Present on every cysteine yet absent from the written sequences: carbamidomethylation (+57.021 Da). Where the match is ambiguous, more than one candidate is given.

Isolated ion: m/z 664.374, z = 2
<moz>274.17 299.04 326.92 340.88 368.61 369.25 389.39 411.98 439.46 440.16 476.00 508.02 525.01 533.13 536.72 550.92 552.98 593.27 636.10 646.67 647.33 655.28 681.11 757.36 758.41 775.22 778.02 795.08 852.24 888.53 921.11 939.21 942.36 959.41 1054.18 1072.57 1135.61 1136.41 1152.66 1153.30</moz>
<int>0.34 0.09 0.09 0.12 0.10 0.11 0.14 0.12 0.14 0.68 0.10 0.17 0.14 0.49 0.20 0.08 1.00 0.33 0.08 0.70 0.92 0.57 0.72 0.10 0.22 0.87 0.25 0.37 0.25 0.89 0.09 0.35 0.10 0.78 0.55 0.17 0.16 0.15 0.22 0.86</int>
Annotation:
274.17  y2 +VR
476.00  y4 +SD
533.13  y5 +G
647.33  y6 +N
775.22  y7 +Q
888.53  y8 +L
959.41  y9 +A
1072.57  y10 +L
536.72  y10^2
593.27  y11^2 +L
369.25  b4
440.16  b5 +A
681.11  b7 +LQ
852.24  b9 +NG
939.21  b10 +S
1054.18  b11 +D
1153.30  b12 +V
942.36  y9-NH3
1135.61  b12-H2O
655.28  prec-H2O^2
Candidates, best first:
  AALLALQNGSDVR: 0.99
Modifications: none
Source protein: Phosphomannomutase (C8U37_10129, A0A2T5IQT0)
Protein positions: 5-17
Species: Trichococcus patagoniensis
Precursor neutral mass: 1326.733 Da
Order not shown by the fragments: none

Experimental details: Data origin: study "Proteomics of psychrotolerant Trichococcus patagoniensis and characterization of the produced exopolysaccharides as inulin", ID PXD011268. The sample originates from Trichococcus patagoniensis. The digest was prepared with trypsin. MS2 spectra: CID, acquired on LTQ Orbitrap. Fragment m/z values are accurate only to about 0.5.